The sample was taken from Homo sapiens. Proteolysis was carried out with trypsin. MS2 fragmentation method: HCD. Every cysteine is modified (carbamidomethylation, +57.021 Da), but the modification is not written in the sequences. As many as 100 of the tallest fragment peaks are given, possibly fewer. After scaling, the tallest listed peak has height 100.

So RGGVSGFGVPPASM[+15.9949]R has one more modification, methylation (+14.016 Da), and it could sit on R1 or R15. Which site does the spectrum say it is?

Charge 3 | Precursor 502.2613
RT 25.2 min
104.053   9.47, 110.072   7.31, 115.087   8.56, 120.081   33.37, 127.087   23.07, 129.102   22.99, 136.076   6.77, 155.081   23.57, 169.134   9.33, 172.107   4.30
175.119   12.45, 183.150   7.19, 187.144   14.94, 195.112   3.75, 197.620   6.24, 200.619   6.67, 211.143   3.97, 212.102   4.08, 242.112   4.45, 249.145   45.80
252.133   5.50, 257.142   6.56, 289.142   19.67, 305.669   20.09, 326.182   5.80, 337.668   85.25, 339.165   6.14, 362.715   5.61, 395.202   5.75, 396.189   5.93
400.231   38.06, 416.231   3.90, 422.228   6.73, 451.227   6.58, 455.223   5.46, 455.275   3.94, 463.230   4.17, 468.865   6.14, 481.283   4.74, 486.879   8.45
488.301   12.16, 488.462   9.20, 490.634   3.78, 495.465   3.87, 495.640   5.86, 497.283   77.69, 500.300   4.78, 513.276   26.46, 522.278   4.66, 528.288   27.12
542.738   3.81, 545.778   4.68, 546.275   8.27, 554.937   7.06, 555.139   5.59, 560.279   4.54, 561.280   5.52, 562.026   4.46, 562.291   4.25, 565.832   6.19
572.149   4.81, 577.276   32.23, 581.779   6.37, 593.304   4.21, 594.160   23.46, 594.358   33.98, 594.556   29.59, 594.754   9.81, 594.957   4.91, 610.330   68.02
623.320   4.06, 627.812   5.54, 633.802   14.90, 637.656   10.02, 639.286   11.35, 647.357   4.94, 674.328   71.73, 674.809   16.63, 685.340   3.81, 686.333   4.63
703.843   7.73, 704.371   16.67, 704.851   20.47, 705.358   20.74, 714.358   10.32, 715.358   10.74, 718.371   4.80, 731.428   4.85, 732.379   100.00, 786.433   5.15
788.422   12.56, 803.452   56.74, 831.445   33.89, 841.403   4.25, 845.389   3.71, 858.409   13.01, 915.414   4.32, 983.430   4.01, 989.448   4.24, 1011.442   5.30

The site is R1, and the peptide is written R[+14.0157]GGVSGFGVPPASM[+15.9949]R. The site that agrees with y6^2 at 337.668, y6 at 674.328 and b8 at 732.379 is R1 and not R15.

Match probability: 0.98
Peak identities:
175.119	y1
577.276	y5
289.142	y5^2
674.328	y6
337.668	y6^2
561.280	y11^2
528.288	b6
732.379	b8
831.445	b9
416.231	b9^2
513.276	b11^2
257.142	y5-64^2
610.330	y6-64
305.669	y6-64^2
715.358	b8-17
803.452	a9
104.053	Imm-M
120.081	Imm-F